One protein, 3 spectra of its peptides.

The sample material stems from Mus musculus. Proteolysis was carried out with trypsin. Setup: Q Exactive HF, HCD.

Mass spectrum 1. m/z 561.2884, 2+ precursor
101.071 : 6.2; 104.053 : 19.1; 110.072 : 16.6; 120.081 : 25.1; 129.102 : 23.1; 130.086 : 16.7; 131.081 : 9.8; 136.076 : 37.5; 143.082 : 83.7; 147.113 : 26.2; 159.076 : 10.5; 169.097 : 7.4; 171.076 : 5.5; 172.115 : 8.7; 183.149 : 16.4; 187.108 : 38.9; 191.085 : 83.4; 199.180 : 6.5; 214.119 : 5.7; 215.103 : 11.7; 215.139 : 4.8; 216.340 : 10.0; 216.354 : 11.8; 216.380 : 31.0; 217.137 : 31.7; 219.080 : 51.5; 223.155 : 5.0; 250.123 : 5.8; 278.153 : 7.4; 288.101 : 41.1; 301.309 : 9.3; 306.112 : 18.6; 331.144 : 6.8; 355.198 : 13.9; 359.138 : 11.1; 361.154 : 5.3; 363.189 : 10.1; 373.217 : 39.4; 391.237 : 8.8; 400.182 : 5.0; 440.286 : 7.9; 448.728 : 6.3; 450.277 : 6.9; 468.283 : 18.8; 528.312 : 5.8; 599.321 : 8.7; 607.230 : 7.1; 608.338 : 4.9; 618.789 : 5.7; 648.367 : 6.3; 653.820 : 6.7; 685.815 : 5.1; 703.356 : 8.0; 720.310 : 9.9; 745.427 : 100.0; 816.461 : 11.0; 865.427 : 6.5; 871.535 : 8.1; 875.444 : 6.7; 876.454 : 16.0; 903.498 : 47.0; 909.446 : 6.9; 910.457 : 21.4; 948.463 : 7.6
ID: SMSAPGSLLMK, 0.99
Peak identities:
| m/z | ion |
|---|---|
| 745.427 | y7 |
| 191.085 | a2 |
| 219.080 | b2 |
| 903.498 | y9 |
| 288.101 | b3-18 |
| 373.217 | y7(2+) |
| 147.113 | y1 |
| 129.102 | y1-18 |
| 104.053 | immonium M |
| 468.283 | internal PGSLL |
| 306.112 | b3 |
| 130.086 | y1-17 |
| 355.198 | internal PGSL |
| 359.138 | b4-18 |
| 816.461 | y8 |
| 159.076 | internal SA |
| 131.081 | internal SA-28 |
| 391.237 | y3 |
| 599.321 | internal PGSLLM |
| 169.097 | internal AP |
| 278.153 | y2 |

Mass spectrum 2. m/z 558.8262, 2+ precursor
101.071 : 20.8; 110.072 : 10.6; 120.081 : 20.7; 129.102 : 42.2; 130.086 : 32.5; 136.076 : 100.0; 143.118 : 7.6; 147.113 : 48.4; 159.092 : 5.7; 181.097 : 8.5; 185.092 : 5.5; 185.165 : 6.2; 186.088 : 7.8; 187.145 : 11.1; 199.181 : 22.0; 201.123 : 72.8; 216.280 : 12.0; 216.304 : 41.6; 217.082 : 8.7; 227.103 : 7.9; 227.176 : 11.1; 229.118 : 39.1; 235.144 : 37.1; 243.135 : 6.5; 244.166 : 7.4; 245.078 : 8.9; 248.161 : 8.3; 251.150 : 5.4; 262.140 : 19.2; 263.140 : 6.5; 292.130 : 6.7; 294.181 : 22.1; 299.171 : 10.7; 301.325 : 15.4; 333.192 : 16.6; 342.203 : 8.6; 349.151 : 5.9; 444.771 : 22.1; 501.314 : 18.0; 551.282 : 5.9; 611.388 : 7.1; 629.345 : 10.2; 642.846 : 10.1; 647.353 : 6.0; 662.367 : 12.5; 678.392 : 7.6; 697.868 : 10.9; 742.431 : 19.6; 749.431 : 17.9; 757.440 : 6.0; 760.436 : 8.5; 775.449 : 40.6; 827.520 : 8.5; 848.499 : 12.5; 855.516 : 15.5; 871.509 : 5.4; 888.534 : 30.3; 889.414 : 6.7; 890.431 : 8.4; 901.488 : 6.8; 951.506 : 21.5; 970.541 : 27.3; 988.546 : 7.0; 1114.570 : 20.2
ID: DLILRMLDK, 0.99
Peak identities:
| m/z | ion |
|---|---|
| 201.123 | a2 |
| 147.113 | y1 |
| 129.102 | y1-18 |
| 775.449 | y6 |
| 229.118 | b2 |
| 130.086 | y1-17 |
| 888.534 | y7 |
| 970.541 | b8 |
| 444.771 | y7(2+) |
| 742.431 | b6 |
| 262.140 | y2 |
| 501.314 | y8(2+) |
| 855.516 | b7 |
| 662.367 | y5 |
| 342.203 | b3 |
| 827.520 | a7 |
| 611.388 | b5 |
| 757.440 | y6-18 |
| 871.509 | y7-17 |

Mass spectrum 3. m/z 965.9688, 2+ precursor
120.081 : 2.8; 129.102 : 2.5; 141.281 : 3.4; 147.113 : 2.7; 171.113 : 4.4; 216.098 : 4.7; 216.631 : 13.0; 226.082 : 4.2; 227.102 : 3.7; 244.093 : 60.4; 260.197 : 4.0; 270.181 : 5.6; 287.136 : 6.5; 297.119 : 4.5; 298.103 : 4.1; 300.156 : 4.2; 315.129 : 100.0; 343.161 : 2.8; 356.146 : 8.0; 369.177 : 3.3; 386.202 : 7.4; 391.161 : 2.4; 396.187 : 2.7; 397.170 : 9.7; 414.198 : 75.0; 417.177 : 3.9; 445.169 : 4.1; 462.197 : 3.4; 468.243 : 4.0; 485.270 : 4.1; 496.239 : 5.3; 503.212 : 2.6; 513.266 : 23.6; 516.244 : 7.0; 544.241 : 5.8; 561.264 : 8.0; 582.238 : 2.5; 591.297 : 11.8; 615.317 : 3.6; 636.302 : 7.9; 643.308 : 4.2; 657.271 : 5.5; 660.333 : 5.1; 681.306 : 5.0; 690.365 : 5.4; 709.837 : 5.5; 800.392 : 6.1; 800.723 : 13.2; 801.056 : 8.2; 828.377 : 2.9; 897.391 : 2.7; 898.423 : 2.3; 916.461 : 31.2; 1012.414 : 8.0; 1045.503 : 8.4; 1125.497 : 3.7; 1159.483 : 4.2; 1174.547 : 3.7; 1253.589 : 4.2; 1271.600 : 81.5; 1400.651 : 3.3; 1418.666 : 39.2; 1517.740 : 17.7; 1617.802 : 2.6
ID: NEAVVFPEEPEVSEDLK, 0.99
Peak identities:
| m/z | ion |
|---|---|
| 315.129 | b3 |
| 1271.600 | y11 |
| 414.198 | b4 |
| 244.093 | b2 |
| 1418.666 | y12 |
| 916.461 | y8 |
| 513.266 | b5 |
| 1517.740 | y13 |
| 591.297 | y5 |
| 397.170 | b4-17 |
| 1045.503 | y9 |
| 356.146 | internal PEE |
| 636.302 | y11(2+) |
| 386.202 | a4 |
| 287.136 | a3 |
| 800.392 | y14-17(2+) |
| 270.181 | internal AVV |
| 657.271 | internal PEVSED |
| 709.837 | y12(2+) |
| 690.365 | y6 |
| 496.239 | b5-17 |
| 660.333 | b6 |
| 681.306 | internal PEEPEV |
| 216.098 | a2 |
| 297.119 | b3-18 |
| 171.113 | internal AV |
| 643.308 | b6-17 |
| 226.082 | b2-18 |
| 300.156 | internal EAV |
| 1253.589 | y11-18 |
| 298.103 | b3-17 |
| 485.270 | a5 |
| 260.197 | y2 |
| 227.102 | internal PE |
| 1174.547 | y10 |
| 1400.651 | y12-18 |
| 120.081 | immonium F |
| 147.113 | y1 |
| 396.187 | b4-18 |
| 503.212 | internal FPEE |
| 582.238 | internal PEEPE |
| 129.102 | y1-18 |

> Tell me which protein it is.
Calcium/calmodulin-dependent protein kinase kinase 1 (Camkk1, Q8VBY2).

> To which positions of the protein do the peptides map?
NEAVVFPEEPEVSEDLK (367-383), DLILRMLDK (384-392), SMSAPGSLLMK (473-483).

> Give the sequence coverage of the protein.
37 of 505 amino acid residues (7%).